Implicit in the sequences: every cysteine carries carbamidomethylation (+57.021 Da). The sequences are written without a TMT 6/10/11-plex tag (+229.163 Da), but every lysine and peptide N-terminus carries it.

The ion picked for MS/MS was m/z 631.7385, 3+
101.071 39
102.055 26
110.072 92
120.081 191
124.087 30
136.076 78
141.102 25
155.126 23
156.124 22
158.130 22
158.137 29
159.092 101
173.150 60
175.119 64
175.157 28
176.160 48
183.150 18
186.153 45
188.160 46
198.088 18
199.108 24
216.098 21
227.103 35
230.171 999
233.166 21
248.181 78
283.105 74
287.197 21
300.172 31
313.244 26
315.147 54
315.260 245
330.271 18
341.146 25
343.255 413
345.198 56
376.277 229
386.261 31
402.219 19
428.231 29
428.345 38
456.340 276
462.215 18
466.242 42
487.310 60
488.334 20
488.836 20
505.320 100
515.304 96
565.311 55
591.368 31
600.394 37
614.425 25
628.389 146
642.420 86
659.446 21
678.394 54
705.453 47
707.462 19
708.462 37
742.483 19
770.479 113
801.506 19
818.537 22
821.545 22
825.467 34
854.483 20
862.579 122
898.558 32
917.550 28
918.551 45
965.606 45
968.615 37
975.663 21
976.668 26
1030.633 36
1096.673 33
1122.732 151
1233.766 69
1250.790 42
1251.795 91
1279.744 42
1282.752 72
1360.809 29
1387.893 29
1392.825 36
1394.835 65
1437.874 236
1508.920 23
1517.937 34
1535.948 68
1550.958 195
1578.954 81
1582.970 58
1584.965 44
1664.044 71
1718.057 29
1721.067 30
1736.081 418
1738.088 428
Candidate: IIWQFIKEK picked at isotope +1 (strong, 90%)
Modified residues: only the fixed ones
Chemical formula: C84[13C]12H153N16[15N]3O19
Theoretical neutral mass: 1891.1904 Da
Explained intensity: 48%
Backbone bonds with an ion: 8 of 8
Order not fixed by the main ion series: none
Identified fragments: 376.28 -> y1, 505.32 -> y2, 862.58 -> y3, 975.66 -> y4, 488.33 -> y4^2, 1122.73 -> y5, 1250.79 -> y6, 343.26 -> b1, 456.34 -> b2, 642.42 -> b3, 770.48 -> b4, 917.55 -> b5, 1030.63 -> b6, 1387.89 -> b7, 487.31 -> y2-H2O, 1233.77 -> y6-NH3, 315.26 -> a1, 428.35 -> a2, 614.43 -> a3, 742.48 -> a4, 428.23 -> internal IWQ, 462.22 -> internal WQF, 600.39 -> internal IKE, 101.07 -> imm(Q), 102.06 -> imm(E), 120.08 -> imm(F), 159.09 -> imm(W), 230.17 -> tag ion, 488.84 -> y4^2+i, 918.55 -> b5+i, 1251.80 -> y6+i
Another precursor seems to contribute: LLKYLEAVEK, 3+, precursor 631.74. Ions: 976.67 -> b4, 1437.87 -> y8, 1517.94 -> b9, 1550.96 -> y9

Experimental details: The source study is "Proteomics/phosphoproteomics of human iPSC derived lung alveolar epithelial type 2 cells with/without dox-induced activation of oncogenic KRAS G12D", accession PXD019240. The sample was sourced from Homo sapiens. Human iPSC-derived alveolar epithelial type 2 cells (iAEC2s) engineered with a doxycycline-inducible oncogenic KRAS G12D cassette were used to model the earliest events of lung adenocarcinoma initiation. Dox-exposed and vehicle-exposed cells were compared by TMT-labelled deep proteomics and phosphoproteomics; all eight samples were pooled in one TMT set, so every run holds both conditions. Sample details: strain: iPSC line with NKX2-1 GFP and SFTPC tdTomato reporters; material: iPSC-derived alveolar epithelial type 2 cells; genotype: doxycycline-inducible KRAS G12D in AAVS1; extract: whole proteome; tmt mix: doxycycline vs vehicle. Protein cleavage by trypsin. Data were collected on Q Exactive HF-X. Processing: isotope clusters collapsed and converted to charge 1; other peaks left as measured.